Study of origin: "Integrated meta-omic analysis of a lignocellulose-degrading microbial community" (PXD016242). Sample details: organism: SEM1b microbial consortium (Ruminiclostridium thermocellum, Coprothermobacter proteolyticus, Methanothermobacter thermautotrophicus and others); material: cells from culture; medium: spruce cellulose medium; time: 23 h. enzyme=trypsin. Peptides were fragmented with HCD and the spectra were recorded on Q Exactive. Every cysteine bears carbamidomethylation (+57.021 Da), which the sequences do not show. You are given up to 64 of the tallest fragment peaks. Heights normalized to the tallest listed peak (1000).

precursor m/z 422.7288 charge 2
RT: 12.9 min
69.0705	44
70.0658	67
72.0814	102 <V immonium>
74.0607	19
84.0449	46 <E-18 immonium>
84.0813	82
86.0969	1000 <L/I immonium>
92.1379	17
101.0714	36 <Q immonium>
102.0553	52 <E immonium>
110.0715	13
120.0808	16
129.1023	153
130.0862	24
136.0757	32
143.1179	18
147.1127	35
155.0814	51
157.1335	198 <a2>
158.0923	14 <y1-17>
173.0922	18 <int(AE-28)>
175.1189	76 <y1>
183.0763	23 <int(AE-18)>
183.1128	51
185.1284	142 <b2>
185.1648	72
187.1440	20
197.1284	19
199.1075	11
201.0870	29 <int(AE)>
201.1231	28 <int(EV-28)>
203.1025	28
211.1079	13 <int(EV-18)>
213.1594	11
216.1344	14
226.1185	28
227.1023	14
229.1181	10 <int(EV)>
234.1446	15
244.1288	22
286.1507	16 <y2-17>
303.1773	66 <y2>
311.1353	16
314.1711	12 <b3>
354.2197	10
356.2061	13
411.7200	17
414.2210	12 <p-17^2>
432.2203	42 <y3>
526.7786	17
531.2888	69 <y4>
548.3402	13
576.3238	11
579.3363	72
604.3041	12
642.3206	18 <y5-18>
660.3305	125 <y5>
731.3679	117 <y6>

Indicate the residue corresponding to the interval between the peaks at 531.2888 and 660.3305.
The residue mass of glutamate (E) is 129.0426, which matches the gap of 129.0417.

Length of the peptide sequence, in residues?
Residue count: 7.

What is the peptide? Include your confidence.
1. IAEVEQR: near certain

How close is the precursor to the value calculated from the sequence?
-2.3 ppm, based on a calculated m/z of 422.7298.

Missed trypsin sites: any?
Missed cleavages: none.